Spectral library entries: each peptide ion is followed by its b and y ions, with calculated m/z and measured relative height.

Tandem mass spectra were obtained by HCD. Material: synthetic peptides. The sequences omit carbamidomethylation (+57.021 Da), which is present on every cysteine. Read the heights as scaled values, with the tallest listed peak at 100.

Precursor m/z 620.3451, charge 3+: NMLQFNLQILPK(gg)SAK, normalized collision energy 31
- (147.113,2) <y1>
- (218.150,1) <y2>
- (246.091,20) <b2>
- (305.182,6) <y3>
- (322.690,11) <y5++>
- (359.175,15) <b3>
- (379.232,6) <y6++>
- (487.233,8) <b4>
- (547.320,4) <y4>
- (556.345,1) <y9++>
- (634.302,6) <b5>
- (644.373,100) <y5>
- (686.901,3) <y11++>
- (748.345,11) <b6>
- (750.930,2) <y12++>
- (757.457,37) <y6>
- (807.472,4) <y13++>
- (861.429,8) <b7>
- (870.541,30) <y7>
- (989.487,7) <b8>
- (998.599,13) <y8>
- (1102.571,3) <b9>
- (1111.683,4) <y9>
- (1225.726,3) <y10>
- (1372.795,3) <y11>

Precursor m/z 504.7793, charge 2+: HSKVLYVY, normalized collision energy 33
- (182.081,100) <y1>
- (225.098,29) <b2>
- (281.150,49) <y2>
- (283.176,5) <b5++>
- (353.193,13) <b3>
- (364.708,45) <b6++>
- (414.242,24) <b7++>
- (452.262,34) <b4>
- (565.346,49) <b5>
- (728.409,80) <b6>
- (784.460,2) <y6>
- (827.477,24) <b7>
- (871.492,5) <y7>

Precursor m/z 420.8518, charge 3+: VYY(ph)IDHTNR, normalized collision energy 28
- (175.119,38) <y1>
- (264.138,19) <y4++>
- (289.162,18) <y2>
- (321.651,6) <y5++>
- (378.193,18) <y6++>
- (390.210,39) <y3>
- (499.708,94) <y7++>
- (527.268,62) <y4>
- (581.240,100) <y8++>
- (642.295,63) <y5>
- (755.379,46) <y6>
- (998.409,6) <y7>

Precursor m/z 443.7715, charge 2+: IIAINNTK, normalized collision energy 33
- (147.113,33) <y1>
- (227.175,17) <b2>
- (248.160,8) <y2>
- (298.213,3) <b3>
- (362.203,15) <y3>
- (476.246,32) <y4>
- (589.330,19) <y5>
- (660.367,100) <y6>
- (773.452,22) <y7>

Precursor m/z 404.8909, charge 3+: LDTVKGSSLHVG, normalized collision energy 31
- (175.108,28) <y2>
- (229.118,49) <b2>
- (312.167,63) <y3>
- (330.166,6) <b3>
- (392.719,78) <y8++>
- (425.251,4) <y4>
- (442.253,25) <y9++>
- (492.777,42) <y10++>
- (512.283,11) <y5>
- (519.783,4) <b10++>
- (550.291,84) <y11++>
- (599.315,6) <y6>
- (656.336,100) <y7>
- (784.431,76) <y8>
- (788.415,66) <b8>
- (883.500,13) <y9>
- (901.499,4) <b9>

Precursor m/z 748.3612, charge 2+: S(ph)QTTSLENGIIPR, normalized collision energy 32
- (175.119,12) <y1>
- (272.172,100) <y2>
- (296.064,14) <b2>
- (385.256,36) <y3>
- (397.112,6) <b3>
- (498.340,3) <y4>
- (555.361,19) <y5>
- (669.404,32) <y6>
- (798.447,45) <y7>
- (911.531,31) <y8>
- (998.563,69) <y9>
- (1099.611,45) <y10>
- (1200.658,27) <y11>

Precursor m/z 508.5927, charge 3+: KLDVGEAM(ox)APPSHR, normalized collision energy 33
- (175.119,17) <y1>
- (242.186,2) <b2>
- (248.635,8) <y4++>
- (297.161,71) <y5++>
- (312.178,3) <y2>
- (321.676,3) <b6++>
- (332.680,2) <y6++>
- (357.195,11) <b7++>
- (399.210,7) <y3>
- (406.198,2) <y7++>
- (430.713,10) <b8++>
- (441.716,2) <y8++>
- (456.282,4) <b4>
- (496.263,66) <y4>
- (513.303,3) <b5>
- (534.748,2) <y10++>
- (584.282,1) <y11++>
- (593.315,100) <y5>
- (641.796,3) <y12++>
- (642.346,17) <b6>
- (664.353,24) <y6>
- (698.338,2) <y13++>
- (713.383,38) <b7>
- (811.388,2) <y7>
- (860.418,8) <b8>
- (882.425,1) <y8>
- (931.455,6) <b9>

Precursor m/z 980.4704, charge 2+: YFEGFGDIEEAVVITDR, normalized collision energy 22
- (175.119,12) <y1>
- (290.146,13) <y2>
- (311.139,46) <b2>
- (391.194,83) <y3>
- (440.182,32) <b3>
- (497.203,23) <b4>
- (504.278,88) <y4>
- (603.346,80) <y5>
- (644.271,37) <b5>
- (701.293,9) <b6>
- (702.414,29) <y6>
- (732.372,5) <y13++>
- (760.883,15) <y14++>
- (773.452,31) <y7>
- (816.320,25) <b7>
- (825.404,61) <y15++>
- (898.939,10) <y16++>
- (902.494,40) <y8>
- (929.404,30) <b8>
- (1031.537,82) <y9>
- (1058.447,12) <b9>
- (1144.621,32) <y10>
- (1187.489,12) <b10>
- (1258.526,11) <b11>
- (1259.648,23) <y11>
- (1316.669,100) <y12>
- (1357.595,24) <b12>
- (1456.663,20) <b13>
- (1463.738,19) <y13>
- (1520.759,43) <y14>
- (1569.747,14) <b14>
- (1649.802,14) <y15>
- (1670.795,1) <b15>

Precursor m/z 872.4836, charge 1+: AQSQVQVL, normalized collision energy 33
- (132.102,15) <y1>
- (200.103,100) <b2>
- (231.170,6) <y2>
- (287.135,25) <b3>
- (359.229,8) <y3>
- (415.194,45) <b4>
- (458.297,5) <y4>
- (514.262,65) <b5>
- (642.321,18) <b6>
- (741.389,11) <b7>

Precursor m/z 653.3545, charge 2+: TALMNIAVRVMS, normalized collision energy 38
- (106.050,8) <y1>
- (173.092,100) <b2>
- (286.176,59) <b3>
- (492.260,22) <y4>
- (591.328,25) <y5>
- (662.365,94) <y6>
- (775.449,39) <y7>
- (889.492,95) <y8>
- (970.550,10) <b9>
- (1020.533,73) <y9>
- (1133.617,21) <y10>

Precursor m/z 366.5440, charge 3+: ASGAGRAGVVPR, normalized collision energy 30
- (159.076,8) <b2>
- (175.119,7) <y1>
- (272.172,7) <y2>
- (406.248,14) <y8++>
- (441.767,19) <y9++>
- (470.278,100) <y10++>
- (513.794,82) <y11++>
- (527.330,4) <y5>
- (598.367,9) <y6>

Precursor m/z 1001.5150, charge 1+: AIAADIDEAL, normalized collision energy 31
- (185.128,49) <b2>
- (203.139,4) <y2>
- (256.166,56) <b3>
- (327.203,25) <b4>
- (442.230,100) <b5>
- (555.314,13) <b6>
- (670.341,12) <b7>
- (799.383,10) <b8>